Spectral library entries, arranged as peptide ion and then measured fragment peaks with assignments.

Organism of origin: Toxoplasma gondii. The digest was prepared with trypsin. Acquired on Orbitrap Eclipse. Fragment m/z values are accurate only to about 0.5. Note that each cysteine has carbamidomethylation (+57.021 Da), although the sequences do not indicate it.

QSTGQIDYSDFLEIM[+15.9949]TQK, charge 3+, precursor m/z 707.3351
<pre>
'120.13' '100' "imm(F)"
'129.10' '28'
'130.01' '27'
'136.09' '50' "imm(Y)"
'199.18' '21' "b2-NH3"
'243.12' '21'
'244.08' '20'
'245.11' '21'
'277.20' '21'
'366.28' '19'
'374.13' '20' "b4"
'376.36' '24' "y3"
'409.32' '24'
'435.43' '18'
'470.30' '20'
'485.22' '27' "b5-NH3"
'487.22' '23'
'502.27' '32' "b5"
'503.22' '22'
'523.28' '40' "y4"
'524.43' '18' "y4 iso1"
'572.41' '18'
'593.33' '22'
'598.41' '27'
'609.47' '29'
'636.41' '62' "y5"
'637.31' '29' "y5 iso1"
'643.51' '18'
'648.30' '18'
'664.45' '20'
'669.61' '22' "b12-H2O++"
'677.52' '19'
'685.34' '35'
'686.42' '27'
'687.49' '18'
'688.45' '25'
'689.48' '23'
'690.35' '42'
'701.41' '22' "parent-H2O+++"
'702.47' '31'
'709.50' '30'
'711.29' '22'
'712.34' '31' "b7-H2O"
'728.36' '19'
'730.41' '22' "b7"
'731.49' '28'
'741.52' '31'
'749.76' '22'
'765.45' '68' "y6"
'766.56' '38' "y6 iso1"
'776.09' '27'
'798.64' '18'
'799.40' '18'
'800.57' '21'
'872.82' '35' "b15++"
'876.60' '18'
'878.65' '51' "y7"
'879.50' '20' "y7 iso1"
'989.59' '21'
'1014.55' '25'
'1025.65' '20' "y8"
'1077.55' '19' "b10-H2O"
'1095.58' '38' "b10"
'1096.59' '22' "b10 iso1"
</pre>
Match probability: 0.99

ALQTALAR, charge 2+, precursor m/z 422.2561
<pre>
'72.04' '24'
'84.05' '44'
'86.00' '100' "imm(L/I)"
'87.09' '9'
'100.99' '36'
'102.08' '8'
'110.03' '14'
'120.14' '23'
'129.12' '25'
'130.06' '13'
'131.08' '11'
'136.09' '18'
'143.17' '8'
'147.10' '18'
'157.16' '61' "a2"
'158.15' '16'
'159.16' '8'
'170.09' '8'
'171.18' '10'
'173.09' '10'
'175.11' '42' "y1"
'183.21' '10'
'184.19' '8'
'185.10' '32' "b2"
'201.23' '7'
'207.20' '11'
'211.09' '10'
'212.20' '9'
'221.07' '10'
'230.13' '8'
'240.15' '9'
'246.14' '22' "y2"
'291.26' '10'
'303.33' '7'
'308.30' '8'
'312.52' '10'
'313.21' '11' "b3"
'321.33' '28'
'322.16' '8'
'325.27' '9'
'326.08' '7'
'354.13' '8'
'359.29' '16' "y3"
'371.10' '8'
'384.16' '8'
'399.26' '10'
'405.19' '21'
'406.19' '20'
'418.36' '8'
'430.28' '26' "y4"
'431.26' '9' "y4 iso1"
'446.38' '7'
'516.22' '8'
'517.26' '9'
'519.32' '41'
'531.34' '61' "y5"
'532.41' '22' "y5 iso1"
'624.46' '14'
'632.49' '18'
'641.38' '9' "y6-H2O or a7"
'642.41' '26' "y6-NH3"
'659.42' '74' "y6"
'660.34' '17' "y6 iso1"
'696.45' '10'
</pre>
Match probability: 0.99

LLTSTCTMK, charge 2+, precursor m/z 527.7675
<pre>
'83.96' '11'
'86.07' '96'
'87.04' '5'
'110.07' '5'
'129.09' '13' "y1-H2O"
'130.04' '8'
'136.03' '10'
'147.17' '8' "y1"
'158.06' '5'
'159.08' '5'
'175.09' '7'
'187.18' '9'
'199.21' '85' "a2"
'200.23' '8'
'215.20' '5'
'227.17' '26' "b2"
'228.17' '4'
'278.17' '7' "y2"
'284.11' '5'
'361.29' '6' "y3-H2O"
'363.07' '5'
'379.29' '9' "y3"
'387.38' '4'
'396.45' '5'
'398.11' '5'
'426.31' '5'
'432.20' '4'
'442.19' '6'
'446.89' '6'
'456.32' '5'
'462.41' '11' "y8-H2O++"
'476.26' '11'
'498.19' '6'
'500.12' '5'
'509.21' '6'
'510.17' '5'
'511.27' '7'
'512.95' '4'
'518.54' '17'
'519.41' '11'
'521.40' '5'
'533.22' '8'
'536.05' '5'
'539.25' '10' "y4"
'552.05' '5'
'562.28' '5'
'570.09' '5'
'605.56' '6'
'640.38' '15' "y5"
'694.39' '5'
'700.44' '5'
'701.45' '6'
'725.47' '5'
'727.41' '19' "y6"
'728.47' '12' "y6 iso1"
'792.49' '5'
'810.42' '9' "y7-H2O"
'828.40' '100' "y7"
'829.44' '41' "y7 iso1"
'838.41' '10'
'839.29' '5'
'923.51' '6' "y8-H2O"
'941.53' '17' "y8"
'942.54' '9' "y8 iso1"
</pre>
Match probability: 0.99

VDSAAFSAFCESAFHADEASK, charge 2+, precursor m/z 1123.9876
<pre>
'215.16' '17' "b2"
'230.12' '16'
'234.19' '20' "y2"
'274.20' '13' "a3"
'284.13' '23' "b3-H2O"
'302.22' '19' "b3"
'305.28' '20' "y3"
'327.15' '17'
'345.18' '65'
'355.16' '32' "b4-H2O"
'373.34' '18' "b4"
'416.32' '18' "a5 or y4-H2O"
'434.35' '19' "y4"
'444.26' '27' "b5"
'492.29' '25'
'496.30' '15'
'501.33' '13'
'513.34' '25'
'546.30' '15'
'549.33' '15' "y5"
'584.36' '21'
'620.35' '37' "y6"
'632.34' '15'
'660.42' '17' "b7-H2O"
'749.68' '18'
'757.43' '64' "y7"
'758.41' '39' "y7 iso1"
'829.11' '26' "y15++"
'830.00' '15'
'882.54' '18'
'891.30' '14'
'902.76' '43' "y16++"
'903.49' '13'
'904.48' '34' "y8"
'905.52' '21' "y8 iso1"
'918.33' '13'
'938.03' '23' "y17++"
'971.20' '13'
'975.55' '30' "y9"
'995.58' '27'
'996.52' '100'
'1017.27' '23' "y19++"
'1033.58' '13'
'1062.62' '45' "y10"
'1063.62' '28' "y10 iso1"
'1075.67' '22'
'1106.61' '25'
'1115.36' '21' "parent-H2O++"
'1191.60' '31' "y11"
'1192.62' '19' "y11 iso1"
'1224.70' '13'
'1351.75' '43' "y12"
'1352.65' '56'
'1498.75' '48' "y13"
'1499.76' '55' "y13 iso1"
'1500.70' '26'
'1569.76' '40' "y14"
'1570.81' '43' "y14 iso1"
'1571.76' '18'
'1656.90' '54' "y15"
'1657.90' '46' "y15 iso1"
'1658.81' '17'
'1804.00' '15' "y16"
'1804.99' '24'
</pre>
Match probability: 0.99

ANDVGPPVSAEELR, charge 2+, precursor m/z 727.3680
<pre>
'120.11' '2'
'127.05' '3'
'129.14' '2'
'141.10' '2'
'155.10' '4'
'157.14' '2' "y1-H2O"
'169.09' '4' "b2-NH3"
'175.15' '5' "y1"
'186.11' '15' "b2"
'187.12' '5'
'215.09' '3'
'230.10' '6'
'272.15' '2'
'283.18' '2' "b3-H2O"
'284.13' '8' "b3-NH3"
'288.24' '7' "y2"
'294.20' '3'
'301.16' '62' "b3"
'302.16' '9'
'313.35' '2'
'329.23' '3'
'337.19' '3'
'339.14' '2'
'351.17' '2'
'354.36' '3'
'355.15' '9'
'358.15' '3'
'359.19' '2'
'369.15' '3'
'372.18' '12' "a4"
'382.20' '2' "b4-H2O"
'400.14' '4'
'412.23' '5'
'417.31' '4' "y3"
'422.20' '2'
'429.24' '3' "a5"
'440.12' '3'
'450.73' '10' "y8++"
'457.26' '4' "b5"
'490.40' '3'
'499.46' '70' "y9++"
'501.20' '2'
'527.83' '5' "y10++"
'546.41' '5' "y4"
'617.45' '6' "y5"
'687.17' '2'
'695.09' '3'
'704.46' '18' "y6"
'705.43' '5' "y6 iso1"
'710.50' '2'
'718.50' '5' "parent-H2O++"
'803.49' '5' "y7"
'900.58' '27' "y8"
'901.58' '10' "y8 iso1"
'997.62' '55' "y9"
'998.70' '21' "y9 iso1"
'1036.72' '4' "y10-H2O"
'1037.66' '4'
'1054.62' '100' "y10"
'1055.66' '56' "y10 iso1"
'1153.79' '10' "y11"
'1154.75' '5' "y11 iso1"
'1268.79' '4' "y12"
'1269.75' '2' "y12 iso1"
</pre>
Match probability: 0.99

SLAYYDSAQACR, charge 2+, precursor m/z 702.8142
<pre>
'136.07' '40' "imm(Y)"
'173.11' '74' "a2"
'174.09' '5'
'175.14' '11' "y1"
'185.16' '4'
'201.14' '89' "b2"
'202.09' '4'
'207.14' '19'
'227.18' '5'
'235.17' '10'
'254.08' '6' "b3-H2O"
'272.18' '58' "b3"
'273.15' '8'
'299.19' '13'
'300.13' '4'
'318.20' '4' "y2-NH3"
'327.16' '6'
'335.18' '7' "y2"
'390.20' '6'
'406.23' '15' "y3"
'407.28' '14'
'435.24' '10' "b4"
'442.19' '5'
'474.37' '7'
'475.23' '4'
'486.21' '4'
'499.26' '4'
'516.29' '4' "y4-H2O"
'517.52' '5'
'534.28' '15' "y4"
'535.18' '5' "y4 iso1"
'561.53' '4'
'587.38' '4' "y5-H2O"
'605.35' '19' "y5"
'606.36' '4' "y5 iso1"
'653.26' '13'
'654.16' '9'
'661.97' '4'
'667.58' '9'
'668.52' '10'
'674.21' '4'
'686.28' '4'
'687.67' '4'
'688.76' '4'
'692.40' '60' "y6"
'693.43' '25' "y6 iso1"
'694.39' '5'
'708.44' '4'
'737.59' '10'
'766.50' '6'
'789.48' '5' "y7-H2O"
'790.46' '4'
'799.52' '4'
'807.43' '80' "y7"
'808.45' '29' "y7 iso1"
'952.64' '4'
'953.44' '5' "y8-NH3"
'970.51' '100' "y8"
'971.49' '47' "y8 iso1"
'1034.70' '6'
'1133.64' '50' "y9"
'1134.61' '28' "y9 iso1"
'1204.66' '36' "y10"
'1205.64' '20' "y10 iso1"
</pre>
Match probability: 0.99